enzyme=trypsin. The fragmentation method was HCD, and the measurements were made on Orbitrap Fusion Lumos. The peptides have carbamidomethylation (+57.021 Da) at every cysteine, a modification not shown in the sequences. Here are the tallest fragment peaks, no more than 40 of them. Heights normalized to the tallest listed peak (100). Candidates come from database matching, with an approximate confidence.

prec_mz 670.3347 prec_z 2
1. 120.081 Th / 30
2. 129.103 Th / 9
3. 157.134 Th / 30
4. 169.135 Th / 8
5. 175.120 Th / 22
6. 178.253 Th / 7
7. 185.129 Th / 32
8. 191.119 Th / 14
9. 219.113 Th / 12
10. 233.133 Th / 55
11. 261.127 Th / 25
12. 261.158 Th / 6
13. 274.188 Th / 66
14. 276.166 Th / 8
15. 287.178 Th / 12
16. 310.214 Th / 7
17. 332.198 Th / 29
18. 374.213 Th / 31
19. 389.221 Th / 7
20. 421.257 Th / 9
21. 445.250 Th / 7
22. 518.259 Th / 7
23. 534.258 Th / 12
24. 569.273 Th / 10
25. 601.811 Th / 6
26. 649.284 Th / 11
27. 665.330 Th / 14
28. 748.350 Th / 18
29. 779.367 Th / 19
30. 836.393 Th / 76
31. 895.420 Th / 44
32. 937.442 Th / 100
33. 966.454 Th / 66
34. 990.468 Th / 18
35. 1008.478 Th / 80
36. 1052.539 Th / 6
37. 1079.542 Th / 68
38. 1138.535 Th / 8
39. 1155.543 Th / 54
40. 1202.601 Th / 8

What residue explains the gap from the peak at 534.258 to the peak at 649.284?
Observed difference: 115.026. Matching residue: aspartate (D). Residue mass: 115.027.

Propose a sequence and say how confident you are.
{"M(ox)ILAFVDEETR": "99%"}

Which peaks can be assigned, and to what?
immonium F: 120.081
y1: 175.120
a2: 233.133
b2: 261.127
y2: 276.166
b3-CH4SO: 310.214
internal LAF: 332.198
b3: 374.213
b4: 445.250
y4: 534.258
y5: 649.284
y6: 748.350
y7: 895.420
y8: 966.454
y9: 1079.542

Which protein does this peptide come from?
Calsequestrin (csq-1, Q20203), residues 279 to 289.

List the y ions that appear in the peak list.
y1, y2, y4, y5, y6, y7, y8 and y9.

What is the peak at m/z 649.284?
m/z: 649.284 | Ion: y5 | Description: the last 5 residues (DEETR), charge 1+